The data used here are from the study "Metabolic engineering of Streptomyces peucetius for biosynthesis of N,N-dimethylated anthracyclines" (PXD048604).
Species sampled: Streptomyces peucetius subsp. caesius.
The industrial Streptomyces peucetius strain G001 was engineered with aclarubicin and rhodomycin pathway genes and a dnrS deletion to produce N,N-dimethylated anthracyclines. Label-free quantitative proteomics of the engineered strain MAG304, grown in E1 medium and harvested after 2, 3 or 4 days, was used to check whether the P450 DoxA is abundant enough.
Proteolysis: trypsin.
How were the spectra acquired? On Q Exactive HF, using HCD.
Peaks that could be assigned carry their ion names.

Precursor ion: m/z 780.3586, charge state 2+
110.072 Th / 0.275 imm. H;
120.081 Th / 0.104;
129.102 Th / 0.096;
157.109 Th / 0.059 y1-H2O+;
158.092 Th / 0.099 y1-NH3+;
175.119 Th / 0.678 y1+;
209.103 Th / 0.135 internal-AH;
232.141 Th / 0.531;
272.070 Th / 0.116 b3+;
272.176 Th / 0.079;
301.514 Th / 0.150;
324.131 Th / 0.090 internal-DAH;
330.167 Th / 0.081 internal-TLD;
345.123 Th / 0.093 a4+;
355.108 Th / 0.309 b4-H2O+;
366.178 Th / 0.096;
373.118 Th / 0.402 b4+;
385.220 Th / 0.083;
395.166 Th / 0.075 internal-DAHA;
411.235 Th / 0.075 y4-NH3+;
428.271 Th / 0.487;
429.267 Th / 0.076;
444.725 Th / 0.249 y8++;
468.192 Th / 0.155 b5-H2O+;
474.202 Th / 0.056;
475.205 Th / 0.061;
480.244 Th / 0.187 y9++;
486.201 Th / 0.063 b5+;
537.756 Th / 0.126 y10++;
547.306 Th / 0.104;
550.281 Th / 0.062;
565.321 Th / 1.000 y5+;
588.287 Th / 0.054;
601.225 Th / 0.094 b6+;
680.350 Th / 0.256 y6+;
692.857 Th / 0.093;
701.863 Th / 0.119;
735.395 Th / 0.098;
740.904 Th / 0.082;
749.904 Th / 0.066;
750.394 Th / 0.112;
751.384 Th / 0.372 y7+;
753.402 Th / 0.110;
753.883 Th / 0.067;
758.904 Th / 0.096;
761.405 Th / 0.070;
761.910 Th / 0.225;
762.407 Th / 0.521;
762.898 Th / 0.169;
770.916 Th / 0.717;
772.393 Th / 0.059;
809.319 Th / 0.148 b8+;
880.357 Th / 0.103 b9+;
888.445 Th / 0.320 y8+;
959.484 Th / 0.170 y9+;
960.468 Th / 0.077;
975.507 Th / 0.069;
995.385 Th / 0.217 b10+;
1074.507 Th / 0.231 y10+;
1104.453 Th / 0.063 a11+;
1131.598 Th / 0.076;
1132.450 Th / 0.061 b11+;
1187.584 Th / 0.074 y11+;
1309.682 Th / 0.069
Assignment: C[Pyro-carbamidomethyl]GATLDAHADHPGVR, moderate, 70%; alternatively something else, very low, 30%